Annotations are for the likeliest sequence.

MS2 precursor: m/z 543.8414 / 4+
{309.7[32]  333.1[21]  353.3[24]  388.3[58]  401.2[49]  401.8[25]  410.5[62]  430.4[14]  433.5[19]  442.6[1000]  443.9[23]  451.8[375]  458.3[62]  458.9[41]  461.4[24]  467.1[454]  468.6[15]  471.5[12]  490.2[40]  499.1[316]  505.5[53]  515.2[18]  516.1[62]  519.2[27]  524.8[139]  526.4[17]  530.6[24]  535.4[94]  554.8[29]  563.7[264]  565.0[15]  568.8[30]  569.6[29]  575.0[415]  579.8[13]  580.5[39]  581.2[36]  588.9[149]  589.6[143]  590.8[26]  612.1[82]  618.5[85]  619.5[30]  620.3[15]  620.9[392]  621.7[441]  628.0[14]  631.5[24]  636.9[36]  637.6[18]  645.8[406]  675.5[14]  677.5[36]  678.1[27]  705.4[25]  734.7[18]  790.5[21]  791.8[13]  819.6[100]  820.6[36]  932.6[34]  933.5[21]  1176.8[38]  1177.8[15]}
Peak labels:
y2²⁺ 442.6
y3²⁺ 499.1
y4²⁺ 563.7
y5²⁺ 620.9
b2 505.5
b3 618.5
b4 705.4
b5 819.6
b5²⁺ 410.5
b6 932.6
b6²⁺ 467.1
b8 1176.8
b9²⁺ 645.8
y5-H2O²⁺ 612.1
b8²⁺ or y10-H2O³⁺ 588.9
b3 isotope 619.5
b5 isotope 820.6
b6 isotope 933.5
b8 isotope 1177.8
Best match: [+304.2071]-SLLSNLDEIK[+304.2071]K[+304.2071]
ID confidence: very strong
Modified residues: a TMTpro tag on the N-terminus, a TMTpro tag on K10 and a TMTpro tag on K11; Formula: C79[13C]21H173N17[15N]6O28; Bonds covered: 8 of 10; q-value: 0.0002; Neutral mass: 2171.336 Da; Order not shown by the fragments: S1-L2

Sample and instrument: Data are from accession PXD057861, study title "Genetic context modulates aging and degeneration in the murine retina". Derived from Mus musculus. Experimental condition: material: retina; mixed conditions: nine mouse strains at 4, 12 and 18 months, both sexes, plus pooled carrier channel. enzyme=trypsin. The spectra come from Orbitrap Eclipse, and fragmentation was by CID. Fragment m/z values are accurate only to about 0.5.